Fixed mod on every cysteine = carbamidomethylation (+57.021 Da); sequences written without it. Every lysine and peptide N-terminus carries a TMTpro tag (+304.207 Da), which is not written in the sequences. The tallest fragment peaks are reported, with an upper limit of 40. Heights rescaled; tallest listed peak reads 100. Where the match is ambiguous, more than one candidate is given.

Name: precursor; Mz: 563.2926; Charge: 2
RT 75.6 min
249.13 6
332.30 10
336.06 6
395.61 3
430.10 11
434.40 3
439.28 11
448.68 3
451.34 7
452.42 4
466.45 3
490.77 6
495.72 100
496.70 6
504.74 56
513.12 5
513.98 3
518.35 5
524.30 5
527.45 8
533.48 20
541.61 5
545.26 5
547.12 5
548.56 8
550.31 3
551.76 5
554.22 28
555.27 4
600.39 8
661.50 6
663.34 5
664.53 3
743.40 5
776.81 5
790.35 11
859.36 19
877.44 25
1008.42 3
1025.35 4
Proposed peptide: ENLESMV, probability 0.99
Chemical formula: C41[13C]7H81N9[15N]2O17S
Calculated monoisotopic mass: 1124.5708 Da
Error: -0.1 ppm
Matched intensity: 25%
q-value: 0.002
Protein: Glutaminase liver isoform, mitochondrial (Gls2, Q571F8)
Taxon: Mus musculus
Peak identities: 249.13 [y2], 336.06 [y3], 434.40 [b1], 661.50 [b3], 790.35 [b4], 877.44 [b5], 1008.42 [b6], 859.36 [b5-H2O], 554.22 [precursor-H2O 2+]

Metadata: Taxon: Mus musculus. Experimental condition: material: liver; mixed channels: liver from 8 mouse strains (129S1/SvImJ, A/J, C57BL/6J, CAST/EiJ, NOD/ShiLtJ, NZO/HlLtJ, PWK/PhJ, WSB/EiJ). Digest: trypsin. The peptide ions were fragmented by CID; the mass spectrometer was Orbitrap Eclipse. Fragment tolerance: 0.5 m/z.